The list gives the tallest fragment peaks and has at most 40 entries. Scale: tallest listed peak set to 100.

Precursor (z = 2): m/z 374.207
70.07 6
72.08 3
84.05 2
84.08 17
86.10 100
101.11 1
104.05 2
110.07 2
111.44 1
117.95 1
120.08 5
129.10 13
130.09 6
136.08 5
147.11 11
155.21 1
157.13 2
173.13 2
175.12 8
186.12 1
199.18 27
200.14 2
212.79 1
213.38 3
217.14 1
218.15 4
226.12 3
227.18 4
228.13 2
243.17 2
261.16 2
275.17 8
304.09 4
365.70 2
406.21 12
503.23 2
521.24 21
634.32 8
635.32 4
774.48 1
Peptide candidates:
1. LLDMGAK | firm, 99%
Theoretical neutral mass: 746.3997 Da
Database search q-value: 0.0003
Observed mass: 746.399 Da
Stretches of unproven order: none
Peak assignments:
84.08: imm K-NH3
86.10: imm L/I
101.11: imm K
104.05: imm M
129.10: y1-H2O
130.09: y1-NH3
147.11: y1
199.18: a2
200.14: y2-H2O
218.15: y2
227.18: b2
275.17: y3
304.09: internal DMG
365.70: precursor-NH3 2+
406.21: y4
503.23: y5-H2O
521.24: y5
634.32: y6

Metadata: Source species: Maribacter sp. MAR_2009_72. Cleaved with trypsin. Fragmentation: HCD; instrument: Q Exactive HF.